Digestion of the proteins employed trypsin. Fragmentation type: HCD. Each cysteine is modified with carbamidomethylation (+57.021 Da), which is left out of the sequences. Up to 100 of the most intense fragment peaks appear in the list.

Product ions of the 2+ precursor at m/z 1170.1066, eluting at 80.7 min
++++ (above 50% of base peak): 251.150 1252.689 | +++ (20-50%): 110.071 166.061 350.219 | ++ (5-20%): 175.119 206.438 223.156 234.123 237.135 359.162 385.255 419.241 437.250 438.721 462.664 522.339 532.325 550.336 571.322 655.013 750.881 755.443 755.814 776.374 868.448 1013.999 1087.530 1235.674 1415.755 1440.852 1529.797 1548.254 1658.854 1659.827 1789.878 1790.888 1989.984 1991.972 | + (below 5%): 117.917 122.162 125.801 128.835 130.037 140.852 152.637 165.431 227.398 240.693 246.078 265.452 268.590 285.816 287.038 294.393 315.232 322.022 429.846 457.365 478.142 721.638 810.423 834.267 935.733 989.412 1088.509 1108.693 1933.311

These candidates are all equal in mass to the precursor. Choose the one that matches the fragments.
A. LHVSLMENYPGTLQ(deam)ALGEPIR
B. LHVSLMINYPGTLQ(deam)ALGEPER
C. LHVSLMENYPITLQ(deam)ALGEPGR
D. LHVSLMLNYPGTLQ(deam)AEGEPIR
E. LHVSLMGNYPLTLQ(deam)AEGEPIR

A, sequence LHVSLMENYPGTLQ(deam)ALGEPIR. Matched b and y ions stand at 16 for A, 8 for B, 13 for C, 10 for D and 10 for E.

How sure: 99%
Marked peaks:
- b_2, 251.150
- y_12, 1252.689
- b_3, 350.219
- H immonium, 110.071
- y_3, 385.255
- b_4, 437.250
- y_13, 1415.755
- y_16 isotope, 1790.888
- y_14, 1529.797
- a_2, 223.156
- y_18, 1989.984
- b_4-18, 419.241
- internal HV, 237.135
- y_7, 755.443
- y_15, 1658.854
- a_5, 522.339
- y_12-17, 1235.674
- b_5-18, 532.325
- y_16, 1789.878
- y_5, 571.322
- b_5, 550.336
- b_9, 1087.530
- y_1, 175.119
- b_7, 810.423